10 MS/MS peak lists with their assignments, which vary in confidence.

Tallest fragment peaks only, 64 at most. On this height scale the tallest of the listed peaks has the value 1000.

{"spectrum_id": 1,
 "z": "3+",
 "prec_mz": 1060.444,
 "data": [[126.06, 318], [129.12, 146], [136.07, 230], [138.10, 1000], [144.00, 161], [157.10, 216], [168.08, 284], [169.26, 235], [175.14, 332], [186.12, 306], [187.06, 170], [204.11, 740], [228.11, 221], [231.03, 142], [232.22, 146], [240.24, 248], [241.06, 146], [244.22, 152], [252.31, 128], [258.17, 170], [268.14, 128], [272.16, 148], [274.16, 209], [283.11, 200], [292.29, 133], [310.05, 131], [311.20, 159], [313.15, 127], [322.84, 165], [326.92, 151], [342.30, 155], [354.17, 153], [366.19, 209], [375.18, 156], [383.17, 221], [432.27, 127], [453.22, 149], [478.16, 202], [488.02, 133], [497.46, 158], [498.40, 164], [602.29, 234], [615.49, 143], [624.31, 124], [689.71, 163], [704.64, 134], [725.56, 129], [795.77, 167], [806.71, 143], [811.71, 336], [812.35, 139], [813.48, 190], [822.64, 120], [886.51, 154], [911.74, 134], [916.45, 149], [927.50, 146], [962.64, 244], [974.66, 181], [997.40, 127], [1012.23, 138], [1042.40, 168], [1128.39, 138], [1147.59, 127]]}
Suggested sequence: unknown
Observed mass: 3178.310 Da

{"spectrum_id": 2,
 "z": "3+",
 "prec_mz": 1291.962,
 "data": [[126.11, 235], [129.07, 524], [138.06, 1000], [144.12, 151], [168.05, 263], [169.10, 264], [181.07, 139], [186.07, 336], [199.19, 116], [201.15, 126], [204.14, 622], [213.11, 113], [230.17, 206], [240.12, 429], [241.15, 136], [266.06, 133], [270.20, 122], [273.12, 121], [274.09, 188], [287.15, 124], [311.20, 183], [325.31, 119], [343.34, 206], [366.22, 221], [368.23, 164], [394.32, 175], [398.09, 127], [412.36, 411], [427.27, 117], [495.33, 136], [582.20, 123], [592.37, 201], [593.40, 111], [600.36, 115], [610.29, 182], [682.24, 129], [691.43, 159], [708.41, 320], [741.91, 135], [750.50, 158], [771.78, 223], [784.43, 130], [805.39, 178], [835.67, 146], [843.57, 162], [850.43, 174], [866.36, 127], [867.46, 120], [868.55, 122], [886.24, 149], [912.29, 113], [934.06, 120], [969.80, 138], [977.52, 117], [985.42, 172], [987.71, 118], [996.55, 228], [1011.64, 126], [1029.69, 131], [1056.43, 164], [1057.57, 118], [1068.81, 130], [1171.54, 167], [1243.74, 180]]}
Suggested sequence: no confident match
Observed mass: 3872.864 Da

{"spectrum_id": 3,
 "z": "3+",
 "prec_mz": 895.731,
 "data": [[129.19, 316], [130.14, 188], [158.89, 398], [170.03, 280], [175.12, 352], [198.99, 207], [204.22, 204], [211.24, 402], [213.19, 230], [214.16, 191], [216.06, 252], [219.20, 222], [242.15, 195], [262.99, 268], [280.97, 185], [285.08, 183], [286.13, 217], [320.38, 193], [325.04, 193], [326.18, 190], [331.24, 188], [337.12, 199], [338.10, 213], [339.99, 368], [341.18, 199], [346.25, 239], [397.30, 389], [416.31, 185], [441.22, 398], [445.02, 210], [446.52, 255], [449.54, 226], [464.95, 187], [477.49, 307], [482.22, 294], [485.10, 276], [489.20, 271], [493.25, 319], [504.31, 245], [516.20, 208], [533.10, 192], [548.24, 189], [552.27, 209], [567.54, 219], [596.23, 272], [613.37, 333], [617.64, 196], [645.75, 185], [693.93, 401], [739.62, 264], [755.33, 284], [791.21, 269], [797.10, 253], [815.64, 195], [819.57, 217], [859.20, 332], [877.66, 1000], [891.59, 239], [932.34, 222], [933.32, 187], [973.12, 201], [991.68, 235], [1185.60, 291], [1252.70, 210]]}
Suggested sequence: unidentified
Observed mass: 2684.171 Da

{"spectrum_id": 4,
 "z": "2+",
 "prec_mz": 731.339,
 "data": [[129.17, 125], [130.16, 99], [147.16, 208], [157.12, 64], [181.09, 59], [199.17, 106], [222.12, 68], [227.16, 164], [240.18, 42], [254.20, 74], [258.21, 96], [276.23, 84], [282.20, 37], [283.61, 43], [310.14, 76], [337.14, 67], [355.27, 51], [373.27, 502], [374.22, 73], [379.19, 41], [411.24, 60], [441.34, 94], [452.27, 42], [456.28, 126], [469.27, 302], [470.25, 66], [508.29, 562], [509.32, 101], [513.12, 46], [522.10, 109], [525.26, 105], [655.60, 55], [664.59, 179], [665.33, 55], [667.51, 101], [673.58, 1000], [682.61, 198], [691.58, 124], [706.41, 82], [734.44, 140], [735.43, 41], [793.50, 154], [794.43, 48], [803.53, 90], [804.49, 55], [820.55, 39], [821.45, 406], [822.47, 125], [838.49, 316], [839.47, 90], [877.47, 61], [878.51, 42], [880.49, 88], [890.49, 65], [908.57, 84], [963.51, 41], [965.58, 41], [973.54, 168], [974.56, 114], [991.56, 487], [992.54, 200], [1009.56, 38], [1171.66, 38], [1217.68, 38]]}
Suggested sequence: RPSQPPASST[+79.9663]PEK, almost certain
Theoretical neutral mass: 1460.6661 Da | Bond coverage: 8 of 12 | Observed mass: 1460.663 Da | Stretches of unproven order: R1-P2, S3-Q4, P5-A7
Fragment assignments: 373.27 [y3+] | 991.56 [b10-H3PO4+] | 821.45 [b8+] | 469.27 [b4+] | 147.16 [y1+] | 992.54 [b10-H3PO4+ isotope] | 682.61 [p-H3PO4++] | 793.50 [a8+] | 734.44 [b7+] | 456.28 [y4-H3PO4+] | 822.47 [b8+ isotope] | 129.17 [a1+ or y1-H2O+] | 258.21 [y2-H2O+] | 441.34 [a4+] | 803.53 [b8-H2O+] | 880.49 [a9+] | 276.23 [y2+] | 908.57 [b9+] | 706.41 [a7+] | 254.20 [b2+] | 374.22 [y3+ isotope] | 470.25 [b4+ isotope] | 890.49 [b9-H2O+] | 411.24 [b8++] | 355.27 [y3-H2O+] | 452.27 [b4-NH3+] | 735.43 [b7+ isotope] | 1217.68 [b12-H3PO4+]

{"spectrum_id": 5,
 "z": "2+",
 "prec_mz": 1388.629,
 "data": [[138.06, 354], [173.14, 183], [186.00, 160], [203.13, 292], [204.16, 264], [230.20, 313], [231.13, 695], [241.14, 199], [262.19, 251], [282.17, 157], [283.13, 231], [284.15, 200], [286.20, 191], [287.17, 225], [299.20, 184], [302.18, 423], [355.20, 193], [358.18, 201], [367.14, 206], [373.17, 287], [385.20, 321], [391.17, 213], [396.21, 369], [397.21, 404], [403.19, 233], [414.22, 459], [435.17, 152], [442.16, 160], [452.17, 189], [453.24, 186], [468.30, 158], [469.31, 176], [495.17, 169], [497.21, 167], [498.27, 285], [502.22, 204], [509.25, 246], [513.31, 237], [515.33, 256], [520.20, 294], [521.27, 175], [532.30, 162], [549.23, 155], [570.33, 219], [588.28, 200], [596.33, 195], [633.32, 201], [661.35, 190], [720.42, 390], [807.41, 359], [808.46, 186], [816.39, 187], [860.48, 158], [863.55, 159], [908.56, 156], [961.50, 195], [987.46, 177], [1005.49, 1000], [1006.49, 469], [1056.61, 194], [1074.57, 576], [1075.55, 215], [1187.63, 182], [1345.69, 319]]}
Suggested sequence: TEATQGLDYVPSAGTIS[+79.9663]PTSSLEEDK, highly likely
Theoretical neutral mass: 2775.2375 Da | Bond coverage: 13 of 25 | Observed mass: 2775.243 Da | Stretches of unproven order: T1-E2, Q5-G6, L7-D8, Y9-S17, D25-K26
Fragment assignments: 1005.49 [y9+] | 231.13 [b2+] | 1074.57 [y10-H3PO4+] | 1006.49 [y9+ isotope] | 302.18 [b3+] | 720.42 [y6+] | 807.41 [y7+] | 385.20 [b4-H2O+] | 1345.69 [y13-H3PO4+] | 520.20 [y4+] | 203.13 [a2+] | 373.17 [y3-H2O+] | 262.19 [y2+] | 513.31 [b5-H2O+] | 403.19 [b4+] | 570.33 [b6-H2O+] | 1075.55 [y10-H3PO4+ isotope] | 391.17 [y3+] | 502.22 [y4-H2O+] | 633.32 [y5+] | 588.28 [b6+] | 961.50 [b9-H2O+] | 816.39 [b8+] | 808.46 [y7+ isotope] | 1187.63 [y11-H3PO4+] | 987.46 [y9-H2O+] | 908.56 [y8+]

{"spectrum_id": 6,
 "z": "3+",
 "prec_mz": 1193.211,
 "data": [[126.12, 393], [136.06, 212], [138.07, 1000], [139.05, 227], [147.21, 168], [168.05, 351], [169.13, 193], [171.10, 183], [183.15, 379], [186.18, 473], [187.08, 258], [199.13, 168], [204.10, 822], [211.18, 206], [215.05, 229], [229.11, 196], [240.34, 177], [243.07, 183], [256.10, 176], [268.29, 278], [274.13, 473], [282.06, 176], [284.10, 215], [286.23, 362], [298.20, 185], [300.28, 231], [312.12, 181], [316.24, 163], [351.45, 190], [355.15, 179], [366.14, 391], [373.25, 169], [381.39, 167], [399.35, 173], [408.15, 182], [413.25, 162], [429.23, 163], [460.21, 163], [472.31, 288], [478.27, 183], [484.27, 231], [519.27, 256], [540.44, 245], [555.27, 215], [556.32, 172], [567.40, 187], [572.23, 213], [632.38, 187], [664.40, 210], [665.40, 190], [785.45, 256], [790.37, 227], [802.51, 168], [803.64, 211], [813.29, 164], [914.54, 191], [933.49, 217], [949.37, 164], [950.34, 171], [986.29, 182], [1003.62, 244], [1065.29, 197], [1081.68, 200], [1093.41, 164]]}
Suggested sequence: unidentified
Observed mass: 3576.611 Da

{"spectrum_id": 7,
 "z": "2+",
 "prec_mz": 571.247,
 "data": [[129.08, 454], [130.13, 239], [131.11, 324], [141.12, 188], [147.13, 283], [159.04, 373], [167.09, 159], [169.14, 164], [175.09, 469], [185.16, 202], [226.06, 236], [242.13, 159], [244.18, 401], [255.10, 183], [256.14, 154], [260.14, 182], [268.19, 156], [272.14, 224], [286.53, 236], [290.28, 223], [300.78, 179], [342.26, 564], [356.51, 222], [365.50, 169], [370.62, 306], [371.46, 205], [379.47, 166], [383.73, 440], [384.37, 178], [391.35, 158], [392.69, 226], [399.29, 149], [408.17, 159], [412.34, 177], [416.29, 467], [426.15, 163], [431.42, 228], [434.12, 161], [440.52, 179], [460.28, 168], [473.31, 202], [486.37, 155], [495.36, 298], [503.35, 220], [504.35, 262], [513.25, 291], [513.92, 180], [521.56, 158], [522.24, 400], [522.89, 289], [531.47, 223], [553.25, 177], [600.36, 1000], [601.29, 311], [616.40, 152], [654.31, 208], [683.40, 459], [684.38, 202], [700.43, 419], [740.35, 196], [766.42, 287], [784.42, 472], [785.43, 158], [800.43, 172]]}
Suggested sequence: SATTT[+79.9663]PSGSPR, almost certain
Theoretical neutral mass: 1140.4812 Da | Bond coverage: 8 of 10 | Observed mass: 1140.479 Da | Stretches of unproven order: S1-A2, G8-S9
Fragment assignments: 600.36 [y6+] | 342.26 [y7-H3PO4++ or y3-NH3+] | 784.42 [y8-H3PO4+] | 175.09 [y1+] | 416.29 [y4+] | 683.40 [y7-H3PO4+] | 522.24 [p-H3PO4++] | 159.04 [b2+] | 131.11 [a2+] | 601.29 [y6+ isotope] | 272.14 [y2+] | 503.35 [y5+] | 684.38 [y7-H3PO4+ isotope] | 141.12 [b2-H2O+] | 260.14 [b3+] | 300.78 [y6++] | 242.13 [b3-H2O+] | 391.35 [y7++] | 785.43 [y8-H3PO4+ isotope]

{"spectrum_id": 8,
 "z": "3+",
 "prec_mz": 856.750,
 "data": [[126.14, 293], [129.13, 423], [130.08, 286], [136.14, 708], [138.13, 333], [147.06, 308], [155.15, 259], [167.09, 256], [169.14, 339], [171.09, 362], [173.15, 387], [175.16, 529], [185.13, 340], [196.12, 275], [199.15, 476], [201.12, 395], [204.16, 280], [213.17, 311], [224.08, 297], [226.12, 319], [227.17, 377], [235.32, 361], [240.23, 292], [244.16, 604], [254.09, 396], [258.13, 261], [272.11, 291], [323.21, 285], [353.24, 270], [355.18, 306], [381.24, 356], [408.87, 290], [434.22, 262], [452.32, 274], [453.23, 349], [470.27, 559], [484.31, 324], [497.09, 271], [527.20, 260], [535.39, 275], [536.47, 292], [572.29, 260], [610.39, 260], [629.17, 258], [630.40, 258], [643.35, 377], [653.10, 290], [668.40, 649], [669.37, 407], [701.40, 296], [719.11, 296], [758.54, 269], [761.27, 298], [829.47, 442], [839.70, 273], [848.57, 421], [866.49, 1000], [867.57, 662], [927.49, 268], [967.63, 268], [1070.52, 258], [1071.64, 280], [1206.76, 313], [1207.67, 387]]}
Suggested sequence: unassigned
Observed mass: 2567.228 Da

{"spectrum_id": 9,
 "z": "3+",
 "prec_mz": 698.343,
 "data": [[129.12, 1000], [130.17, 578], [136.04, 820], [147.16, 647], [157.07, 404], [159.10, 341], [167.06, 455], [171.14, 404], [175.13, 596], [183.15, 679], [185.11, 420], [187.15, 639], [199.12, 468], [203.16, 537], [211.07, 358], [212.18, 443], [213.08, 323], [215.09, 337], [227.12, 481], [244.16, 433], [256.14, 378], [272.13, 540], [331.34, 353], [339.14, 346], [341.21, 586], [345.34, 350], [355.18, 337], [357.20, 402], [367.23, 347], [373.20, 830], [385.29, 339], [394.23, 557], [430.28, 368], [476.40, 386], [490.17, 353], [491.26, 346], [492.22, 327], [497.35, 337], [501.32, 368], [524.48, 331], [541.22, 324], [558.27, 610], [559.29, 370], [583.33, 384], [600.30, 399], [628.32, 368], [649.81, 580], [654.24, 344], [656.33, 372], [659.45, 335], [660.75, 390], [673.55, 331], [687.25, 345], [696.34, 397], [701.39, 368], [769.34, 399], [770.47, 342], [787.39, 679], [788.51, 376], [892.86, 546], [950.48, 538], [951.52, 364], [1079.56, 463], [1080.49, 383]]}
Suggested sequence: unknown
Observed mass: 2092.007 Da

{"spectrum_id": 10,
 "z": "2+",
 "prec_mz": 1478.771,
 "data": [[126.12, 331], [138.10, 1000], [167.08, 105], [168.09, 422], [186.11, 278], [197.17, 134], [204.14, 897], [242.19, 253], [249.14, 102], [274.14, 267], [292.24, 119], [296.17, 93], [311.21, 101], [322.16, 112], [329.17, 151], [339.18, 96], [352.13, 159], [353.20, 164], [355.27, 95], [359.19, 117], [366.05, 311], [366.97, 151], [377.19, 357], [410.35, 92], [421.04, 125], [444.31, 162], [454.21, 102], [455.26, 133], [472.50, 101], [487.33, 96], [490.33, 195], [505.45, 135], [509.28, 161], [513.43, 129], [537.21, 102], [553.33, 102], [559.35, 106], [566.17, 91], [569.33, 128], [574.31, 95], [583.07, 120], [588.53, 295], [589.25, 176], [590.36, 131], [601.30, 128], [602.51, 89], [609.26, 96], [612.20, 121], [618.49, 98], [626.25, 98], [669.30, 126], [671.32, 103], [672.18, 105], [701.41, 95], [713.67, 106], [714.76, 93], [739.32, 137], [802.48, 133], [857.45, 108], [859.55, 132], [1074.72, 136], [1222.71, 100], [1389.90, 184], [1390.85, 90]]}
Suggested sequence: no confident match
Observed mass: 2955.527 Da

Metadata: The analysed material came from Mus musculus. The peptides were measured on Orbitrap Fusion Lumos. Fragment tolerance: 0.5 m/z.